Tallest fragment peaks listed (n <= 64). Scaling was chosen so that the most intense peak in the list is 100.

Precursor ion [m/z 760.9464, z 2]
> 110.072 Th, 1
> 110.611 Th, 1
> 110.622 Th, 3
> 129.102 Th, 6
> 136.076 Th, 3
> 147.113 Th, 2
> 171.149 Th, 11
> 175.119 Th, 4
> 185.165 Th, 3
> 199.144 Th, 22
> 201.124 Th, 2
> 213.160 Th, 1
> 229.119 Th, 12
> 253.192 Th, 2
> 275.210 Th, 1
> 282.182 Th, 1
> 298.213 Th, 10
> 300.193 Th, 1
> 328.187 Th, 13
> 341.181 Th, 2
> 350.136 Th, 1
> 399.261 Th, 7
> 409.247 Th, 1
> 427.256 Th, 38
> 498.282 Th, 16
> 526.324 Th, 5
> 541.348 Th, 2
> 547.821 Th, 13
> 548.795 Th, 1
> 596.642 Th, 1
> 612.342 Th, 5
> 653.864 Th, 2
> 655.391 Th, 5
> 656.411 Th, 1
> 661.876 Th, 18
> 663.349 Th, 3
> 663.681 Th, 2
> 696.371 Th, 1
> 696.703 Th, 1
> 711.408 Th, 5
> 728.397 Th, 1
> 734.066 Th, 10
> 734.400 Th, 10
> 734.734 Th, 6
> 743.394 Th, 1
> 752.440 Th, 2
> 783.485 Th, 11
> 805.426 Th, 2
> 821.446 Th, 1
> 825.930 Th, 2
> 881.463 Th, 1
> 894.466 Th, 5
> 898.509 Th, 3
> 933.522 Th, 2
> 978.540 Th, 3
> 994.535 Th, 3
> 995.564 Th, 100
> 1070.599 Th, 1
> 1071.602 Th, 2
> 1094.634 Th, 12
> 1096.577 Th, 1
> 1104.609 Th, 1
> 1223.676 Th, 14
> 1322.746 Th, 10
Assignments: 175.119 y1; 541.348 y5; 655.391 y6; 783.485 y7; 898.509 y8; 995.564 y9; 498.282 y9 2+; 1094.634 y10; 547.821 y10 2+; 1223.676 y11; 612.342 y11 2+; 1322.746 y12; 661.876 y12 2+; 711.408 y13 2+; 199.144 b2; 298.213 b3; 427.256 b4; 526.324 b5; 978.540 y9-NH3; 409.247 b4-H2O; 171.149 a2; 399.261 a4; 185.165 int IV-CO; 201.124 int VE-CO; 213.160 int IV; 229.119 int VE; 328.187 int VVE; 341.181 int PDK
Match: VVVEVPDKNGPIVR
P(correct): 0.99
Elemental formula: C68H117N19O20 | Theoretical neutral mass: 1519.8722 Da | Matched intensity: 80% | Bonds covered: 10 of 13 | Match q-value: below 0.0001 | Protein match: A-type ATP synthase subunit F (atpF, Q6LYE8) | Species: Methanococcus maripaludis

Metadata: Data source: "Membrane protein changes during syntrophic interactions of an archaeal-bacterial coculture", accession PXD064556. The study covers Nitratidesulfovibrio vulgaris str. Hildenborough and Methanococcus maripaludis S2. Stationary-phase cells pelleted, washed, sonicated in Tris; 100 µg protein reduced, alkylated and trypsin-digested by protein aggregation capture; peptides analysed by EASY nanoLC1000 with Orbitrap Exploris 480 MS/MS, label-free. Proteolytic enzyme: trypsin. Mass spectrometer Orbitrap Exploris 480, fragmentation HCD.